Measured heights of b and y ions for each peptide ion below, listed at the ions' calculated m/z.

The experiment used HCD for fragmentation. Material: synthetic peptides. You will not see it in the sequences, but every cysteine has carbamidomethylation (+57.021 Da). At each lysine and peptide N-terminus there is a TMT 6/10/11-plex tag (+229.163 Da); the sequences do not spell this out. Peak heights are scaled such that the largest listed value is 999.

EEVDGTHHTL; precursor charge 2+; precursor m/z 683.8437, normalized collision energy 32
233.150,51 "y2"|359.213,51 "b1"|370.208,435 "y3"|499.243,435 "b7 2+"|507.267,77 "y4"|567.773,973 "b8 2+"|
618.296,717 "b9 2+"|665.337,179 "y6"|702.351,487 "b4"|759.372,77 "b5"|860.420,435 "b6"|997.479,999 "b7"

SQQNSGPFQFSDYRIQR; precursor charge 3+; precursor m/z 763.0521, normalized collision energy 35
175.119,371 "y1"|303.178,57 "y2"|317.202,114 "b1"|368.217,999 "y5 2+"|416.262,86 "y3"|445.261,143 "b2"|
542.780,57 "y8 2+"|573.319,171 "b3"|606.810,29 "y9 2+"|687.362,200 "b4"|728.870,86 "y11 2+"|735.426,200 "y5"|
774.394,200 "b5"|800.897,57 "y13 2+"|831.416,571 "b6"|850.453,29 "y6"|857.918,57 "y14 2+"|921.948,57 "y15 2+"|
928.469,57 "b7"|936.447,57 "b14 2+"|937.485,57 "y7"|985.977,29 "y16 2+"|1057.019,200 "b16 2+"|1075.537,114 "b8"|
1084.553,29 "y8"|1203.596,86 "b9"|1552.723,114 "b12"

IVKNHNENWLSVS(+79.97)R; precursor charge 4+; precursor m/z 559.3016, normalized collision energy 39
175.119,210 "y1"|343.254,140 "b1"|350.899,230 "b5 3+"|388.913,709 "b6 3+"|400.294,150 "b3 2+"|431.927,569 "b7 3+"|
457.315,999 "b4 2+"|469.942,569 "b8 3+"|525.845,819 "b5 2+"|531.968,110 "b9 3+"|582.866,200 "b6 2+"|647.388,220 "b7 2+"|
704.409,649 "b8 2+"|797.449,60 "b9 2+"

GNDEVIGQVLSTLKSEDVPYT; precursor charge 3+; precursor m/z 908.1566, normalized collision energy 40
120.066,20 "y1"|283.129,280 "y2"|287.192,40 "b1"|380.182,410 "y3"|401.235,60 "b2"|479.250,20 "y4"|
516.262,470 "b3"|645.304,669 "b4"|744.373,999 "b5"|857.457,370 "b6"|914.478,190 "b7"|957.059,70 "b14 2+"|
1042.537,290 "b8"|1065.096,40 "b16 2+"|1122.610,340 "b17 2+"|1141.605,110 "b9"|1254.689,50 "b10"|1341.721,20 "b11"

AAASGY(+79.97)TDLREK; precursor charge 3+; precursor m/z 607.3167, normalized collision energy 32
301.207,30 "b1"|331.213,30 "y3 2+"|372.244,30 "b2"|376.276,40 "y1"|387.755,999 "y4 2+"|443.282,30 "b3"|
505.318,40 "y2"|530.314,20 "b4"|587.335,20 "b5"|658.316,30 "b10 2+"|689.334,40 "y9 2+"|722.837,10 "b11 2+"|
724.853,20 "y10 2+"|760.371,50 "y11 2+"|830.365,10 "b6"|1046.439,240 "b8"

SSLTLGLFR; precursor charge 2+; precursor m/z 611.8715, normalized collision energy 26
175.119,999 "y1"|317.202,360 "b1"|322.187,100 "y2"|404.234,150 "b2"|492.293,170 "y4"|517.318,260 "b3"|
605.377,250 "y5"|618.366,300 "b4"|706.425,260 "y6"|731.450,300 "b5"|788.472,529 "b6"|819.509,130 "y7"|
901.556,979 "b7"|906.541,420 "y8"|1048.624,749 "b8"

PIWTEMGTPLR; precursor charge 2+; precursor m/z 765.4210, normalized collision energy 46
175.119,999 "y1"|288.203,30 "y2"|327.223,120 "b1"|385.256,480 "y3"|440.307,889 "b2"|486.303,60 "y4"|
543.325,140 "y5"|626.386,460 "b3"|674.365,470 "y6"|727.434,430 "b4"|803.408,140 "y7"|856.477,749 "b5"|
904.456,200 "y8"|987.517,200 "b6"|1044.539,270 "b7"|1090.535,210 "y9"|1203.619,70 "y10"

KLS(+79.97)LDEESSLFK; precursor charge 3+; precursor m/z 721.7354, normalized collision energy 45
294.218,260 "b1 2+"|350.760,140 "b2 2+"|376.276,999 "y1"|523.344,509 "y2"|587.428,150 "b1"|636.428,100 "y3"|
700.512,30 "b2"|723.460,110 "y4"|810.492,150 "y5"|1068.578,50 "y7"

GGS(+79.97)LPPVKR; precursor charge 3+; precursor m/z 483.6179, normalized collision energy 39
175.119,609 "y1"|266.692,70 "y2 2+"|287.192,60 "b1"|316.226,60 "y3 2+"|344.213,180 "b2"|364.753,180 "y4 2+"|
413.279,999 "y5 2+"|469.821,230 "y6 2+"|532.377,30 "y2"|631.445,30 "y3"|728.498,170 "y4"|825.551,200 "y5"

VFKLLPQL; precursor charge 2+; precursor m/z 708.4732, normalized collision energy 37
260.160,40 "y2"|329.239,100 "b1"|357.213,270 "y3"|470.297,20 "y4"|473.828,669 "b4 2+"|476.307,40 "b2"|
530.370,999 "b5 2+"|578.897,30 "b6 2+"|642.926,180 "b7 2+"|833.565,130 "b3"|940.639,20 "y6"|946.649,210 "b4"|
1059.733,180 "b5"|1087.708,40 "y7"

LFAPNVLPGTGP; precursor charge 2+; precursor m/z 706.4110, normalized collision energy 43
116.071,330 "y1"|173.092,350 "y2"|274.140,90 "y3"|331.161,60 "y4"|343.254,450 "b1"|428.214,390 "y5"|
490.323,689 "b2"|561.360,999 "b3"|658.413,20 "b4"|772.456,819 "b5"|871.524,310 "b6"|984.608,70 "b7"

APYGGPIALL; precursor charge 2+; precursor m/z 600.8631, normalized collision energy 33
132.102,20 "y1"|245.186,110 "y2"|301.207,40 "b1"|316.223,10 "y3"|561.323,40 "b3"|618.345,50 "b4"|
675.366,999 "b5"|772.419,20 "b6"|885.503,130 "b7"|956.540,250 "b8"

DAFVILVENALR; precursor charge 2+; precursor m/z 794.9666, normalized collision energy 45
175.119,629 "y1"|288.203,80 "y2"|345.197,749 "b1"|359.240,70 "y3"|416.234,539 "b2"|473.283,260 "y4"|
563.303,919 "b3"|602.326,60 "y5"|662.371,999 "b4"|701.394,70 "y6"|775.455,689 "b5"|814.478,90 "y7"|
888.539,230 "b6"|927.562,90 "y8"|987.608,30 "b7"|1026.631,60 "y9"|1116.650,10 "b8"|1173.699,40 "y10"|
1244.736,130 "y11"